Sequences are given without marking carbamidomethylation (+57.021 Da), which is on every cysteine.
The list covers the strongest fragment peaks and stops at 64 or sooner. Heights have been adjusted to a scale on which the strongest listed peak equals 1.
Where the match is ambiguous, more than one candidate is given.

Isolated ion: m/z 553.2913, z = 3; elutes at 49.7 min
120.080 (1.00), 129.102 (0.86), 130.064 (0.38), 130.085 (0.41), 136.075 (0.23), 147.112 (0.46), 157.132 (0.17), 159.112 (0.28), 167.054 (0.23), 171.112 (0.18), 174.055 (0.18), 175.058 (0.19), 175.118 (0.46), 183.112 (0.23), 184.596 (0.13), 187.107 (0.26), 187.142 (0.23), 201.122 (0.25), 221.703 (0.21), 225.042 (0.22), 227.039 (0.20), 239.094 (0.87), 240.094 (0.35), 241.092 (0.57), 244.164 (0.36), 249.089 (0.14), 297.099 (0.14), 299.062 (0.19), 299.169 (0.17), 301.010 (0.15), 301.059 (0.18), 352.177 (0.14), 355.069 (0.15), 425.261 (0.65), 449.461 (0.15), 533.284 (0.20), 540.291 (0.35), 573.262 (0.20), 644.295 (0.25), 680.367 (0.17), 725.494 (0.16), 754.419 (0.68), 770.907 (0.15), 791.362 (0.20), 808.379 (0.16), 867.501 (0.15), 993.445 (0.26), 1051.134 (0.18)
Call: KSNQDAFLTLDHLR [confident]
Error: -3.8 ppm
Intensity explained: 28%
Cleavages seen: 7 of 13
Source protein: PPM-type phosphatase domain-containing protein (NITMOv2_1451, A0A0K2GAA2)
Protein positions: 17-30
Organism: Nitrospira moscoviensis
Precursor neutral mass: 1656.852 Da
Residues whose order the peaks leave open: K1-D5, T9-L10, H12-L13
Interpreted peaks:
120.080 (1.00) imm F, 129.102 (0.86) ?, 130.064 (0.38) ?, 130.085 (0.41) ?, 136.075 (0.23) ?, 147.112 (0.46) ?, 157.132 (0.17) ?, 159.112 (0.28) ?, 167.054 (0.23) ?, 171.112 (0.18) ?, 174.055 (0.18) ?, 175.058 (0.19) ?, 175.118 (0.46) y1, 183.112 (0.23) ?, 184.596 (0.13) ?, 187.107 (0.26) ?, 187.142 (0.23) ?, 201.122 (0.25) ?, 221.703 (0.21) ?, 225.042 (0.22) ?, 227.039 (0.20) ?, 239.094 (0.87) ?, 240.094 (0.35) ?, 241.092 (0.57) ?, 244.164 (0.36) ?, 249.089 (0.14) ?, 297.099 (0.14) ?, 299.062 (0.19) ?, 299.169 (0.17) ?, 301.010 (0.15) ?, 301.059 (0.18) ?, 352.177 (0.14) ?, 355.069 (0.15) ?, 425.261 (0.65) y3, 449.461 (0.15) ?, 533.284 (0.20) ?, 540.291 (0.35) y4, 573.262 (0.20) b5, 644.295 (0.25) b6, 680.367 (0.17) ?, 725.494 (0.16) ?, 754.419 (0.68) y6, 770.907 (0.15) ?, 791.362 (0.20) b7, 808.379 (0.16) ?, 867.501 (0.15) y7, 993.445 (0.26) ?, 1051.134 (0.18) ?

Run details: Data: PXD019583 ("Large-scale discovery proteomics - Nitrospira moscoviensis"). The sample originates from Nitrospira moscoviensis. Sample details: run type: fraction series; strain: M-1; genome: NZ_CP011801.1; material: cells; medium: NOB mineral salts medium with nitrite; setting: membrane bioreactor, steady state; extract: soluble protein fraction, high pH reversed-phase fractionated; fraction: high pH fraction 5. Proteins were subjected to digestion with trypsin. MS instrument: Q Exactive.